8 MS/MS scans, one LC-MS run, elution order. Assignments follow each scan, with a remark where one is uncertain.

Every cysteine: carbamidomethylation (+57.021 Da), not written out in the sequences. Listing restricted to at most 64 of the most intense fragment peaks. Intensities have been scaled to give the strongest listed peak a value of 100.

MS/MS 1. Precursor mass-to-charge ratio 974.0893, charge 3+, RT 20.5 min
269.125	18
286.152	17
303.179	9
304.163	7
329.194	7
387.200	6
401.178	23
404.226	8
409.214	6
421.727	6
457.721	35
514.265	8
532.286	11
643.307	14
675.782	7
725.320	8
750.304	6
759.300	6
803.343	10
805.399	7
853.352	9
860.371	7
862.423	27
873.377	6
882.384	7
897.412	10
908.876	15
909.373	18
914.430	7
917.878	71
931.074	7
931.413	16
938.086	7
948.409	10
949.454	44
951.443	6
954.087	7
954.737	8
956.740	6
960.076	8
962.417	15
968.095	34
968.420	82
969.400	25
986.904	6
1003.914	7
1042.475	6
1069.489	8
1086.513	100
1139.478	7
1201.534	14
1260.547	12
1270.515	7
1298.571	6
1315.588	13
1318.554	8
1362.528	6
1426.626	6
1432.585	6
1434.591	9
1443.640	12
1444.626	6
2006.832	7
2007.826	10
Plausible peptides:
  ERDLERDSGCCVQNDHSGCIQTQR - 0.99
Bonds covered: 16 of 23; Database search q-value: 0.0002; Precursor neutral mass: 2919.246 Da
Assignments: 269.13 -> b2-NH3+ | 286.15 -> b2+ | 303.18 -> y2+ | 387.20 -> y3-NH3+ | 401.18 -> b3+ | 404.23 -> y3+ | 457.72 -> b7++ | 514.27 -> b4+ | 532.29 -> y4+ | 643.31 -> b5+ | 803.34 -> b13++ | 805.40 -> y6+ | 860.37 -> b14++ | 862.42 -> y7+ | 897.41 -> b7-NH3+ | 908.88 -> b15-H2O++ | 909.37 -> b15-NH3++ | 914.43 -> b7+ | 917.88 -> b15++ | 931.07 -> y23+++ | 931.41 -> y23+++ isotope | 949.45 -> y8+ | 968.10 -> precursor-H2O+++ | 968.42 -> precursor-NH3+++ | 1003.91 -> y17++ | 1069.49 -> y9-NH3+ | 1086.51 -> y9+ | 1139.48 -> y19++ | 1201.53 -> y10+ | 1260.55 -> y21++ | 1298.57 -> y11-NH3+ | 1315.59 -> y11+ | 1426.63 -> y12-NH3+ | 1443.64 -> y12+ | 2006.83 -> y17+ | 2007.83 -> y17+ isotope

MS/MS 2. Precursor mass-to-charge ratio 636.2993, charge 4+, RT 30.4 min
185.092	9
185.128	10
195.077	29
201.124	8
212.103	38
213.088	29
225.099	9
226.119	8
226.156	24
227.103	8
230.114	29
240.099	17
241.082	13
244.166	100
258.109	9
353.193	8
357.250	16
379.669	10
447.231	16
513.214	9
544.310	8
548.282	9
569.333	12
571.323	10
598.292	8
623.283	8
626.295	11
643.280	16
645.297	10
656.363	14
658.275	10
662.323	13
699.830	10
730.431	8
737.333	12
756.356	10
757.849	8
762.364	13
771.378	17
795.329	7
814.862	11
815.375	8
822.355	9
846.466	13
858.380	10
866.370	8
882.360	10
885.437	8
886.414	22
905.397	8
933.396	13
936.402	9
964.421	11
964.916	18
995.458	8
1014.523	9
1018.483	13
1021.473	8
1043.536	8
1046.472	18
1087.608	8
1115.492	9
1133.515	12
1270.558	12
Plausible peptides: no reliable match
Precursor neutral mass: 2541.168 Da

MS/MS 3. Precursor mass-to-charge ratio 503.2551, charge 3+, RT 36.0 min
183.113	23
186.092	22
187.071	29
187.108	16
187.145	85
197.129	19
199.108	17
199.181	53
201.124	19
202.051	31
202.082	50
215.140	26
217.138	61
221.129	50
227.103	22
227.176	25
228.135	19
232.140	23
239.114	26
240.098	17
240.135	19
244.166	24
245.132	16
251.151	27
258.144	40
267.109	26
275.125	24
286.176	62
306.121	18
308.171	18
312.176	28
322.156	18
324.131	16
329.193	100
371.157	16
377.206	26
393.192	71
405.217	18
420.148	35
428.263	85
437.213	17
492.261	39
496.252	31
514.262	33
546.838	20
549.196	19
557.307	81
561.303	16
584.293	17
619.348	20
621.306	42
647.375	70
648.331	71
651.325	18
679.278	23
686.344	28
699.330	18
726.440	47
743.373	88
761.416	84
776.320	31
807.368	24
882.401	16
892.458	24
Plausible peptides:
  TALINSTGEEVAM[Oxidation]R - 0.90
Bonds covered: 6 of 13; Precursor neutral mass: 1506.743 Da
Assignments: 286.18 -> b3+ | 322.16 -> y2+ | 329.19 -> y3-CH4SO+ | 393.19 -> y3+ | 428.26 -> y4-CH4SO+ | 492.26 -> y4+ | 557.31 -> y5-CH4SO+ | 621.31 -> y5+ | 686.34 -> y6-CH4SO+ | 743.37 -> y7-CH4SO+ | 807.37 -> y7+

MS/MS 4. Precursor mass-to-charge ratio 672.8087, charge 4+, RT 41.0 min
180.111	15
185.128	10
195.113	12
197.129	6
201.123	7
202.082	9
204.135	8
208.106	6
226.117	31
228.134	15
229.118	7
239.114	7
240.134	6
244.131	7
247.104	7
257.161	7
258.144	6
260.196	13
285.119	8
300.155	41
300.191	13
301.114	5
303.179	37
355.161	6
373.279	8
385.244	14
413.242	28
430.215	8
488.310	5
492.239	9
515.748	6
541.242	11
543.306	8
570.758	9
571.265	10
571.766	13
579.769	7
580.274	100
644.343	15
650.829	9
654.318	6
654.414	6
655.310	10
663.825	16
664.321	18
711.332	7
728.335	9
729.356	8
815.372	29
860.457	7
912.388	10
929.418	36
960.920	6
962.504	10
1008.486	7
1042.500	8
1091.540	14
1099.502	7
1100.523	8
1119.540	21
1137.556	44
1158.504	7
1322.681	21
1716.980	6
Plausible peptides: no peptide assigned
Precursor neutral mass: 2687.206 Da

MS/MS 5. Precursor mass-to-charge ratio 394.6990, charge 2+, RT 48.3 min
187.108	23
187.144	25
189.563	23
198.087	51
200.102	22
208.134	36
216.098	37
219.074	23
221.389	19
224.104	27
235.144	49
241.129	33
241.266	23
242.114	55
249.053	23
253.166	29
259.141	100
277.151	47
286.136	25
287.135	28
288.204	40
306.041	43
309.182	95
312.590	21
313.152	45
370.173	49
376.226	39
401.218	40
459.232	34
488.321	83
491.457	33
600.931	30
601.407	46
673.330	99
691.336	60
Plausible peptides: no peptide assigned
Precursor neutral mass: 787.383 Da

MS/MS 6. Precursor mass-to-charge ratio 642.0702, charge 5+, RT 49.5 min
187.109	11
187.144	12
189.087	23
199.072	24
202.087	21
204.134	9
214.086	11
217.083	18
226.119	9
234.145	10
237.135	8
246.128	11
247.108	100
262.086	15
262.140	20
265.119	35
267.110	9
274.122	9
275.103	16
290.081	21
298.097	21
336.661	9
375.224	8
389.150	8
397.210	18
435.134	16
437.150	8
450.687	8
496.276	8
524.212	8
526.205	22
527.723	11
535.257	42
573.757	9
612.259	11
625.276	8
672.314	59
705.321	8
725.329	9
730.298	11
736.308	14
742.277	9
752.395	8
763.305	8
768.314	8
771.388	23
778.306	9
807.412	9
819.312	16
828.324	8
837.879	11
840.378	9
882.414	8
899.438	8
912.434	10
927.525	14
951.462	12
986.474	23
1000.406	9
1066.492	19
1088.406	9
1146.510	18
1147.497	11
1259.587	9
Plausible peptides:
  EYCEFM[Oxidation]HGYFHEEATLCSQVHCLDK - 0.90
Bonds covered: 9 of 24; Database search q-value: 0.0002; Precursor neutral mass: 3205.315 Da
Assignments: 262.14 -> y2+ | 265.12 -> a2+ | 275.10 -> b2-H2O+ | 336.66 -> y5++ | 375.22 -> y3+ | 389.15 -> internal CLD | 435.13 -> b3-H2O+ | 437.15 -> internal CEF | 526.21 -> internal HCLD | 535.26 -> y4+ | 573.76 -> y9++ | 672.31 -> y5+ | 771.39 -> y6+ | 882.41 -> y7-NH3+ | 899.44 -> y7+ | 986.47 -> y8+ | 1146.51 -> y9+ | 1259.59 -> y10+

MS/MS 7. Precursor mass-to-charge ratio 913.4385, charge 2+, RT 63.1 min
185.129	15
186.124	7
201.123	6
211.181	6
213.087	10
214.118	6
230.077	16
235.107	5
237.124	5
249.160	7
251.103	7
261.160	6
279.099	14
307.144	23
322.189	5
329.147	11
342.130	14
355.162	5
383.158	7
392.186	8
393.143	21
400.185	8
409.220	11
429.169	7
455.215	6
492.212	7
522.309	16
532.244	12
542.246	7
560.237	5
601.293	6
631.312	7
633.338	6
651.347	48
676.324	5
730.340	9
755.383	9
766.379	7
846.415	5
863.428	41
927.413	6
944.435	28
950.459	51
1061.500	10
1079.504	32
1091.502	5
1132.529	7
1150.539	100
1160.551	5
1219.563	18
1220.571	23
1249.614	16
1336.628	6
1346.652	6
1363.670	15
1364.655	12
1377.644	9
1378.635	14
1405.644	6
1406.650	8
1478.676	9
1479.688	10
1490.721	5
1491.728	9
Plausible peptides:
  ALYDNVAESPDELSFR - 0.99
Bonds covered: 12 of 15; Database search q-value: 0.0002; Precursor neutral mass: 1824.862 Da
Assignments: 185.13 -> b2+ | 186.12 -> internal NV-CO | 201.12 -> internal LS | 213.09 -> internal PD | 214.12 -> internal NV | 230.08 -> internal DN | 235.11 -> internal SF | 251.10 -> internal YD-CO | 279.10 -> internal YD | 322.19 -> y2+ | 329.15 -> internal DNV | 342.13 -> internal PDE | 392.19 -> internal LYD | 393.14 -> internal YDN | 400.19 -> internal DNVA | 409.22 -> y3+ | 455.22 -> internal PDEL | 492.21 -> internal YDNV | 522.31 -> y4+ | 542.25 -> internal PDELS | 560.24 -> b5-NH3+ | 633.34 -> y5-H2O+ | 651.35 -> y5+ | 676.32 -> b6+ | 730.34 -> b7-NH3+ | 766.38 -> y6+ | 863.43 -> y7+ | 950.46 -> y8+ | 1061.50 -> y9-H2O+ | 1079.50 -> y9+ | 1132.53 -> y10-H2O+ | 1150.54 -> y10+ | 1249.61 -> y11+ | 1478.68 -> y13+ | 1479.69 -> y13+ isotope

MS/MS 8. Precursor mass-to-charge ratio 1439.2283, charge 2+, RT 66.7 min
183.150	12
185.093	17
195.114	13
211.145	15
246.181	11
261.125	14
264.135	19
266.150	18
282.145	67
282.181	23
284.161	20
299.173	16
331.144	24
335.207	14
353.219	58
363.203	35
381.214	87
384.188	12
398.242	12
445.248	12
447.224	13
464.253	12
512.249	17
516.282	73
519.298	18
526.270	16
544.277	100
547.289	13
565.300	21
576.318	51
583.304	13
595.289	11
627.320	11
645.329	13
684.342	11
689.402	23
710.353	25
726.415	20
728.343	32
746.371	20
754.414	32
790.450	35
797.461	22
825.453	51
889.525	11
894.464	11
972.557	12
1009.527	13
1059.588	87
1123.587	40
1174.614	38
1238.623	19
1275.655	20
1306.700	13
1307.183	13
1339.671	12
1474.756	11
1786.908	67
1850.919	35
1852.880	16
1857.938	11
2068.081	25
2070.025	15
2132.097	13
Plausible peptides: not identified
Precursor neutral mass: 2876.442 Da

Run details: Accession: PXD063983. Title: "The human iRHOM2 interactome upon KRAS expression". This sample is of Homo sapiens origin. Anti-HA immunoprecipitation from DDM RIPA lysates; on-bead urea denaturation, TCEP/chloroacetamide, LysC/trypsin digest, HLB desalting; nanoLC C18 50 cm, 60 min gradient, Q Exactive DDA top10 HCD. The sample: material: cells (anti-HA immunoprecipitate); genotype: HA-iRhom2 wild type; treatment: GFP control; medium: DMEM high glucose with 10% FBS; extract: anti-HA pull-down, on-bead tryptic digest. Enzyme used for proteolysis: trypsin. Fragmentation: HCD; instrument: Q Exactive.